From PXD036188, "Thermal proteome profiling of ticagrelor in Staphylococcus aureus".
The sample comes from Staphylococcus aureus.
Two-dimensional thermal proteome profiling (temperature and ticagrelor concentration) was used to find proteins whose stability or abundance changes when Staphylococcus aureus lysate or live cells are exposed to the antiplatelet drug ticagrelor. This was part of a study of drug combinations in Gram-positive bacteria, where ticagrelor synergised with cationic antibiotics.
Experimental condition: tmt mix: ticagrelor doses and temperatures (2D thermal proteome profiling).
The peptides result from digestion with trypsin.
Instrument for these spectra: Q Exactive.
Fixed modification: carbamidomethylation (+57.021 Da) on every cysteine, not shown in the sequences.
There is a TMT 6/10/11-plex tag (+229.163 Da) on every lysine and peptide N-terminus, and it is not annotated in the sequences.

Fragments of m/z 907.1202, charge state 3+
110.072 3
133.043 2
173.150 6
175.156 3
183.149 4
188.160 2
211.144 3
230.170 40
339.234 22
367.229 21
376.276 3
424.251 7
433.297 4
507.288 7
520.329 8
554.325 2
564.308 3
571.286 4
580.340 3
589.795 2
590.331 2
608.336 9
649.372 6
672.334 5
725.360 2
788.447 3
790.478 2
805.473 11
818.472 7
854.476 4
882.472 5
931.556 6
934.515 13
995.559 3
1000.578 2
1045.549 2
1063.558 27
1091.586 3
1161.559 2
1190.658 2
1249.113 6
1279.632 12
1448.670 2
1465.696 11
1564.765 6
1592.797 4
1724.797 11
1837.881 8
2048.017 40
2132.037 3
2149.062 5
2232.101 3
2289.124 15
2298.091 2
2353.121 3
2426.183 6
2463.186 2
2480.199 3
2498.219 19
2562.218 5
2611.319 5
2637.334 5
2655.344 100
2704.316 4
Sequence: HGM[Oxidation]TPIICVGETDEERESGK - firm, 99%
Modifications: oxidation on M3; Calculated mass: 2718.3359 Da; Matched intensity: 66%; Bond coverage: 17 of 19; Order not fixed by the main ion series: P5-I6, G10-E11
Fragment matches: 110.072: imm. H, 133.043: imm. C(cam), 183.149: int. PI-CO, 211.144: int. PI, 230.170: intact tag, 339.234: a1, 367.229: b1, 376.276: y1, 424.251: b2, 433.297: y2, 507.288: b3-CH4SO, 520.329: y3, 571.286: b3, 589.795: y8 2+, 608.336: b4-CH4SO, 649.372: y4, 672.334: b4, 788.447: y5-NH3, 805.473: y5, 818.472: b6-CH4SO, 854.476: a6, 882.472: b6, 931.556: b7-CH4SO, 934.515: y6, 995.559: b7, 1045.549: y7-H2O, 1063.558: y7, 1091.586: b8-CH4SO, 1161.559: y8-NH3, 1190.658: b9-CH4SO, 1279.632: y9, 1448.670: y11-NH3, 1465.696: y11, 1564.765: y12, 1592.797: b13-CH4SO, 1724.797: y13, 1837.881: y14, 2048.017: y16, 2132.037: y17-NH3, 2149.062: y17, 2232.101: y18-CH4SO, 2289.124: y19-CH4SO, 2353.121: y19